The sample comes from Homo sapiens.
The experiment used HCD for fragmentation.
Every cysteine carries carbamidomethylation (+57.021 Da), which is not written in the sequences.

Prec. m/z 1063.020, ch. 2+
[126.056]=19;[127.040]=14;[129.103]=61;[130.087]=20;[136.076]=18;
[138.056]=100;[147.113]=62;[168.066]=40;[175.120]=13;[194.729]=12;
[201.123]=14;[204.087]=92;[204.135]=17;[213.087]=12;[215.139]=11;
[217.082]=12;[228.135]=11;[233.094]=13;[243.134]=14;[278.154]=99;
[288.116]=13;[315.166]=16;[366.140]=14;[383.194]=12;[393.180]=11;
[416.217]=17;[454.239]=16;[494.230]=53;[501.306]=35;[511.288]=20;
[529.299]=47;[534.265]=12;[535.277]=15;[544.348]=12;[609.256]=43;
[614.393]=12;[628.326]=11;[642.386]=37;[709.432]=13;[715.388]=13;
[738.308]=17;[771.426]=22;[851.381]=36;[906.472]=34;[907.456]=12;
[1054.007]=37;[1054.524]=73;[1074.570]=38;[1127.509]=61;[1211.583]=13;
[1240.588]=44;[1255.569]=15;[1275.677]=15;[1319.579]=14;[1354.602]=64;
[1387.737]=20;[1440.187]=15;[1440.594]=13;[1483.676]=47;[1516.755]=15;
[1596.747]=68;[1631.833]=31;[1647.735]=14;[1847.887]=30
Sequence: KGETILENIEFLEDTDMK
Probability: 90%
Mods: none
Elemental formula: C92H149N21O34S
Share of listed intensity explained: 62%
Protein: Vascular cell adhesion protein 1 (VCAM1, P19320)
Location: 442-459
Protein's organism: Homo sapiens
Labelled peaks: y2 278.154, parent-NH3++ 1054.524, y13 1596.747, y11 1354.602, y1 147.113, y9 1127.509, y1-H2O 129.103, y4 494.230, y12 1483.676, b5 529.299, y10 1240.588, y5 609.256, parent-H2O++ 1054.007, b6 642.386, y7 851.381, a5 501.306, b14 1631.833, b16 1847.887, b7 771.426, b5-H2O 511.288, b12 1387.737, y1-NH3 130.087, y6 738.308, b4 416.217, b3 315.166, internal-LE 243.134, a6 614.393, internal-DT 217.082, y3 393.180, internal-TI 215.139, internal-NI 228.135